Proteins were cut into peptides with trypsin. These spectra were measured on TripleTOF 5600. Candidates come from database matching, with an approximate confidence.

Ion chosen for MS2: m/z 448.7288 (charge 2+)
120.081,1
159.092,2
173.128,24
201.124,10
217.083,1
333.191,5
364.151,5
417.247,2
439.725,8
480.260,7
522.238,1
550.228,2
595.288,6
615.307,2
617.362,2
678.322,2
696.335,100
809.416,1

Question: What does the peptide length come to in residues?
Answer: 7 residues in total.

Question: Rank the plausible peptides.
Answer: {"SITDFWK": 0.99}

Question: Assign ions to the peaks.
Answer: y5+ at 696.34, a2+ at 173.13, b2+ at 201.12, p-H2O++ at 439.73, y3+ at 480.26, y4+ at 595.29, y2+ at 333.19, int TDF at 364.15, int TDFW at 550.23, imm(W) at 159.09, y5-H2O+ at 678.32, y6+ at 809.42, int TD at 217.08, imm(F) at 120.08

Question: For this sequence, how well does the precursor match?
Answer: Calc. m/z 448.7293, error -1.0 ppm.